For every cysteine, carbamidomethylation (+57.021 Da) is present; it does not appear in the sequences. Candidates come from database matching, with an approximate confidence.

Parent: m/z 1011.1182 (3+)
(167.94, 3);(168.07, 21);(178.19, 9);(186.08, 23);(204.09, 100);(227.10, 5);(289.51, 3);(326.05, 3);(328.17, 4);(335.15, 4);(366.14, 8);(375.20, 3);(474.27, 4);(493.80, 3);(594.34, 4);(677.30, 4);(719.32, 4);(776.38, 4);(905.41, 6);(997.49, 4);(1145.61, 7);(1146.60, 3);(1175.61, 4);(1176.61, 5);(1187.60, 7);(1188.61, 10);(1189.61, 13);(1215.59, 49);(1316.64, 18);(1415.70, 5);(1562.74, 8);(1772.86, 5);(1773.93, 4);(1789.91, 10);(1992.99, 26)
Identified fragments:
ion	m/z
y2 +CR	335.15
y5 +NVE	677.30
y6 +V	776.38
y7 +E	905.41
y10 +PNV	1215.59
y11 +T	1316.64
y12 +V	1415.70
b3 +FLN	375.20
b4 +V	474.27
b9-NH3	997.49
ox HexNAc-2H2O	168.07
ox HexNAc-H2O	186.08
ox HexNAc	204.09
ox HexHexNAc	366.14
Y0	1789.91
Y1	1992.99
Assignment: FLNVTPNVEVNVECR, glycosylated (about 1241 Da of glycan, composition uncertain)
Confidence in the match: probable
Measured neutral mass: 3030.333 Da

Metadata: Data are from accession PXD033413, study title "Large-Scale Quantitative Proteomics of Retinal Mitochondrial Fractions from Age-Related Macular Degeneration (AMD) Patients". Sampled organism(s): Homo sapiens. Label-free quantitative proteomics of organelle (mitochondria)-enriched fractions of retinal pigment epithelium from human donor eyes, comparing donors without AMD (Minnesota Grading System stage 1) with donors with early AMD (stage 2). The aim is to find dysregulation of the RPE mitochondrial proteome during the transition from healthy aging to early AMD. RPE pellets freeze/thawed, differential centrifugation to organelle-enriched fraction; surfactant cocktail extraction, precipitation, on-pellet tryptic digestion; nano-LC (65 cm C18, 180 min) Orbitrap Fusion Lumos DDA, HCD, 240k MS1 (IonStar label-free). Sample conditions: material: retinal pigment epithelium, organelle-enriched fraction; clinical group: early AMD (Minnesota Grading System stage 2). The digestion used trypsin. Measured on Orbitrap Fusion Lumos.